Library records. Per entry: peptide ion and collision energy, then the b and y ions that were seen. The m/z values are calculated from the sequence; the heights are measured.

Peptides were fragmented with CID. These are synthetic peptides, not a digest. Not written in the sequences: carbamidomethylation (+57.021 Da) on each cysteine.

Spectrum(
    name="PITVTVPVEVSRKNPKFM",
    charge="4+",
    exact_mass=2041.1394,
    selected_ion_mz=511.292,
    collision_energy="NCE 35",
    mz=[297.127, 477.931, 553.811, 577.659, 611.376, 618.332, 667.866, 716.392, 816.451],
    intensity=[20, 1000, 40, 10, 150, 160, 70, 360, 70],
    assignment=["y2", "y12(3+)", "y9(2+)", "y15(3+)", "b6", "y10(2+)", "y11(2+)", "y12(2+)", "y14(2+)"]
)

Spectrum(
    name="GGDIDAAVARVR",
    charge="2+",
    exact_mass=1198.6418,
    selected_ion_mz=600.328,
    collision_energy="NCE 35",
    mz=[175.119, 230.077, 274.187, 371.738, 429.251, 458.188, 485.793, 501.326, 543.307, 571.817, 671.431, 742.468, 857.495, 926.469, 1025.537],
    intensity=[10, 10, 10, 450, 20, 20, 30, 20, 1000, 20, 20, 20, 20, 10, 30],
    assignment=["y1", "b3", "y2", "y7(2+)", "y8(2+)", "b5", "y9(2+)", "y4", "y10(2+)", "y11(2+)", "y6", "y7", "y8", "b10", "b11"]
)

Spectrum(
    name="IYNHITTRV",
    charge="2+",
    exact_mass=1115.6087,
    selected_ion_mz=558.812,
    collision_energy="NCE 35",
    mz=[274.187, 277.155, 363.716, 371.698, 375.235, 391.198, 420.738, 422.222, 476.283, 500.272, 502.270, 528.257, 589.367, 641.341, 726.426, 742.388, 840.469, 843.436, 1003.532],
    intensity=[40, 140, 290, 60, 240, 70, 850, 10, 1000, 790, 590, 280, 780, 370, 520, 70, 490, 20, 30],
    assignment=["y2", "b2", "y6(2+)", "b6(2+)", "y3", "b3", "y7(2+)", "b7(2+)", "y4", "b8(2+)", "y8(2+)", "b4", "y5", "b5", "y6", "b6", "y7", "b7", "y8"]
)

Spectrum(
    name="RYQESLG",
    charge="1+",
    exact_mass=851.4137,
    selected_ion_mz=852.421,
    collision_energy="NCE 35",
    mz=[320.172, 405.198, 448.230, 533.257, 577.273, 664.305, 777.389],
    intensity=[190, 30, 210, 60, 1000, 320, 520],
    assignment=["b2", "y4", "b3", "y5", "b4", "b5", "b6"]
)

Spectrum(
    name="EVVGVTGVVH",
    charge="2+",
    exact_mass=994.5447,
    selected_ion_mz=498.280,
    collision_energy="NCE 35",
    mz=[156.077, 229.118, 255.145, 328.187, 354.214, 384.224, 385.208, 411.235, 433.758, 484.277, 512.283, 585.324, 611.351, 642.346, 668.373, 767.441],
    intensity=[20, 110, 40, 50, 30, 300, 130, 320, 40, 120, 1000, 230, 80, 20, 380, 270],
    assignment=["y1", "b2", "y2", "b3", "y3", "y8(2+)", "b4", "y4", "y9(2+)", "b5", "y5", "b6", "y6", "b7", "y7", "y8"]
)

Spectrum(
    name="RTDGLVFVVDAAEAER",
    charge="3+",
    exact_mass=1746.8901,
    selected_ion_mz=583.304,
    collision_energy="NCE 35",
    mz=[175.119, 187.095, 215.606, 258.156, 272.148, 288.143, 304.162, 321.682, 323.661, 373.183, 375.199, 381.175, 395.216, 430.709, 444.751, 480.243, 494.285, 504.241, 543.289, 551.798, 553.777, 575.278, 587.317, 603.312, 622.835, 642.357, 646.315, 659.854, 687.357, 688.364, 722.875, 745.878, 761.342, 787.396, 789.425, 796.402, 860.411, 888.494, 959.479, 987.562, 1102.589, 1106.548],
    intensity=[60, 20, 30, 20, 20, 10, 290, 20, 20, 20, 380, 30, 150, 190, 650, 140, 850, 630, 120, 390, 180, 660, 90, 40, 1000, 270, 300, 30, 400, 360, 770, 40, 660, 560, 330, 20, 320, 320, 40, 40, 30, 10],
    assignment=["y1", "b3(2+)", "b4(2+)", "b2", "b5(2+)", "y5(2+)", "y2", "b6(2+)", "y6(2+)", "b3", "y3", "y7(2+)", "b7(2+)", "y8(2+)", "b8(2+)", "y9(2+)", "b9(2+)", "y4", "b5", "b10(2+)", "y10(2+)", "y5", "b11(2+)", "y11(2+)", "b12(2+)", "b6", "y6", "y12(2+)", "b13(2+)", "y13(2+)", "b14(2+)", "y14(2+)", "y7", "b15(2+)", "b7", "y15(2+)", "y8", "b8", "y9", "b9", "b10", "y10"]
)

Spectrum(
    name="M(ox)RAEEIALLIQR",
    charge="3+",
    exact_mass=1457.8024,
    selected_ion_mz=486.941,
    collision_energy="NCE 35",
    mz=[175.119, 265.176, 303.178, 304.144, 317.137, 321.719, 357.237, 373.679, 409.197, 413.779, 416.262, 465.739, 478.300, 522.281, 529.346, 578.823, 633.266, 642.430, 656.391, 713.467, 746.350, 817.387, 826.551, 930.471],
    intensity=[48, 32, 175, 16, 63, 95, 79, 111, 413, 63, 683, 730, 95, 1000, 397, 254, 127, 286, 16, 79, 79, 127, 32, 111],
    assignment=["y1", "y4(2+)", "y2", "b2", "b5(2+)", "y5(2+)", "y6(2+)", "b6(2+)", "b7(2+)", "y7(2+)", "y3", "b8(2+)", "y8(2+)", "b9(2+)", "y4", "b10(2+)", "b5", "y5", "y11(2+)", "y6", "b6", "b7", "y7", "b8"]
)

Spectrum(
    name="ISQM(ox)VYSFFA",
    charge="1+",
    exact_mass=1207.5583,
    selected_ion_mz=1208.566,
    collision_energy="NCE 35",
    mz=[476.217, 575.286, 634.287, 733.356, 738.349, 825.381, 880.391, 972.450, 1008.450, 1119.518],
    intensity=[10, 50, 30, 20, 160, 100, 30, 800, 90, 1000],
    assignment=["b4", "b5", "y5", "y6", "b6", "b7", "y7", "b8", "y8", "b9"]
)

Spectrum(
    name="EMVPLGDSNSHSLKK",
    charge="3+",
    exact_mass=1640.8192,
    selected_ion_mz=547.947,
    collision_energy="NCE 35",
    mz=[360.159, 450.749, 508.262, 536.773, 593.315, 641.841, 691.375],
    intensity=[10, 30, 10, 120, 40, 1000, 90],
    assignment=["b3", "y8(2+)", "y9(2+)", "y10(2+)", "y11(2+)", "y12(2+)", "y13(2+)"]
)

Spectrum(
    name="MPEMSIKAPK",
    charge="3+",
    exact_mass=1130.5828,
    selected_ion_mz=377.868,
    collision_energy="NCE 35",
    mz=[443.298, 452.252, 500.778],
    intensity=[20, 40, 1000],
    assignment=["y4", "y8(2+)", "y9(2+)"]
)

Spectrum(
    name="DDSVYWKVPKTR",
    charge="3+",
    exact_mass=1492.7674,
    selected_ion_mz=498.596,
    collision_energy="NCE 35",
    mz=[175.119, 202.634, 231.061, 251.161, 276.167, 300.695, 318.093, 364.742, 404.262, 417.162, 457.782, 501.314, 539.314, 580.225, 588.848, 600.383, 632.364, 689.878, 728.478, 766.304, 894.399, 993.468],
    intensity=[20, 60, 120, 140, 20, 100, 80, 60, 40, 30, 200, 60, 740, 20, 240, 100, 1000, 30, 60, 40, 20, 20],
    assignment=["y1", "y3(2+)", "b2", "y4(2+)", "y2", "y5(2+)", "b3", "y6(2+)", "y3", "b4", "y7(2+)", "y4", "y8(2+)", "b5", "y9(2+)", "y5", "y10(2+)", "y11(2+)", "y6", "b6", "b7", "b8"]
)